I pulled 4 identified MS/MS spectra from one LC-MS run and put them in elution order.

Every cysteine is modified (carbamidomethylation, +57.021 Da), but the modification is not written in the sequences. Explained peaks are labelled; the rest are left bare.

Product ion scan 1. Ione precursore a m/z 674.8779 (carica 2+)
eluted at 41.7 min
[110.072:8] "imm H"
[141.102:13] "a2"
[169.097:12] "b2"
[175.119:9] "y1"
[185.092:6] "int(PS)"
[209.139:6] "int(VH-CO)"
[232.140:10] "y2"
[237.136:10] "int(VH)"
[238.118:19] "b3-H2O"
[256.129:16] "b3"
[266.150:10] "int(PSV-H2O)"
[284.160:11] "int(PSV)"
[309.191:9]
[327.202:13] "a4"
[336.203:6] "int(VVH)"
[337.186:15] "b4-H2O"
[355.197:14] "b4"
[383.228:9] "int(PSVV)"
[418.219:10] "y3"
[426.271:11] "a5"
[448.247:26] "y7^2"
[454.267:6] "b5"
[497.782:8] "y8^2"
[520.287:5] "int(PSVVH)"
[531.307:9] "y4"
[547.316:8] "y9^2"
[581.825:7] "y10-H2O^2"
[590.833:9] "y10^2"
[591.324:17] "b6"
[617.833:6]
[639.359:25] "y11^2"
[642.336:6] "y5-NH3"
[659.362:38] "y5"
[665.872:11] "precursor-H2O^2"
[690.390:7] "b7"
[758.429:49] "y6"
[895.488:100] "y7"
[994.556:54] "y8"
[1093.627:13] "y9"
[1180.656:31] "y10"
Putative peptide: APSVVHVQLWGR (prob. 99%)
Molecular formula: C62H97N19O15
Mass error: +0.1 ppm
Matched intensity: 98%
Precursor neutral mass: 1347.741 Da

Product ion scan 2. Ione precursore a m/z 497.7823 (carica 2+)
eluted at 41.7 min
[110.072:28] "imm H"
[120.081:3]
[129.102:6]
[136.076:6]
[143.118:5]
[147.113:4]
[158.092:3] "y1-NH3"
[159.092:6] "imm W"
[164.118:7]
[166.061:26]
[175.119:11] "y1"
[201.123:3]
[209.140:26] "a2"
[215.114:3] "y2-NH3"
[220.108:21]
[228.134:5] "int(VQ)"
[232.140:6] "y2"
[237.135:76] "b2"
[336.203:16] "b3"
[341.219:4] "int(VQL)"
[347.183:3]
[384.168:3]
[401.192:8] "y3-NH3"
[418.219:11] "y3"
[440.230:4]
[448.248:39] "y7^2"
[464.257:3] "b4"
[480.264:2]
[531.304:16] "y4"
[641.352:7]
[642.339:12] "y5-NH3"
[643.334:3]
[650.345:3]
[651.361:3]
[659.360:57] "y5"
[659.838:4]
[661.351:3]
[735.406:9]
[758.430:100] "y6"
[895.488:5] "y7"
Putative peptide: VHVQLWGR (prob. 99%)
Molecular formula: C46H71N15O10
Mass error: -0.8 ppm
Matched intensity: 78%
Precursor neutral mass: 993.550 Da

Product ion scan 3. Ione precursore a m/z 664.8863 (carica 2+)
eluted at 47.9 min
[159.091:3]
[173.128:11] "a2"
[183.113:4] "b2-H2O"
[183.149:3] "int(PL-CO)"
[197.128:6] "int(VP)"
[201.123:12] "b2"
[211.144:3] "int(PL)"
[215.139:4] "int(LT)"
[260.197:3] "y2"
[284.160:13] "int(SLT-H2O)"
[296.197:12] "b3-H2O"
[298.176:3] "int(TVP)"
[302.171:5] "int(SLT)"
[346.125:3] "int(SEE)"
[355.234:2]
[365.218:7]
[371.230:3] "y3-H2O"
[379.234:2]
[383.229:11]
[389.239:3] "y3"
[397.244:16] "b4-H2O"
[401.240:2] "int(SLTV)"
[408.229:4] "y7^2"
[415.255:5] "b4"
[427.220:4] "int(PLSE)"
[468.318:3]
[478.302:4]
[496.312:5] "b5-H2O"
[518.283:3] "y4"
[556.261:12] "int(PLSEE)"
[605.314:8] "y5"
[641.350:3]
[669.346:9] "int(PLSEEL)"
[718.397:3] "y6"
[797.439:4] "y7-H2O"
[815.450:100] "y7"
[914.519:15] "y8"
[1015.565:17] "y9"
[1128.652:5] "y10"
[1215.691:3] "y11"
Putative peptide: LSLTVPLSEELK (prob. 99%)
Molecular formula: C60H105N13O20
Mass error: -1.4 ppm
Matched intensity: 89%
Precursor neutral mass: 1327.758 Da

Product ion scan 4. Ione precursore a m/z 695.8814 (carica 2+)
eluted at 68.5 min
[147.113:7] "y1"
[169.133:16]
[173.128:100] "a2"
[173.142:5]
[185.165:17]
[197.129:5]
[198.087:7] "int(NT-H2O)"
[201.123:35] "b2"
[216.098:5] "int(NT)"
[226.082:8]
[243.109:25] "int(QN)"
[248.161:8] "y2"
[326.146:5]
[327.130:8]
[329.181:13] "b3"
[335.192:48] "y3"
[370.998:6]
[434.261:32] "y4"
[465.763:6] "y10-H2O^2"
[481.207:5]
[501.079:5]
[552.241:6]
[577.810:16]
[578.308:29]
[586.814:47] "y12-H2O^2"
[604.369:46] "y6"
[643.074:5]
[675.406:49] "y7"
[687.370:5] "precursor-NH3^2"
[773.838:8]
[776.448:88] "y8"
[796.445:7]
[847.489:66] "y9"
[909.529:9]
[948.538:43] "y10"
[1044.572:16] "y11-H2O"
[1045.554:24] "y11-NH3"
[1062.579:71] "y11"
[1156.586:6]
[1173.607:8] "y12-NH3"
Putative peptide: SLQNTATAGIVSTK (prob. 99%)
Molecular formula: C58H103N17O22
Mass error: +1.4 ppm
Matched intensity: 82%
Precursor neutral mass: 1389.748 Da

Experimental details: Organism of origin: Homo sapiens. For these spectra the fragmentation method was HCD.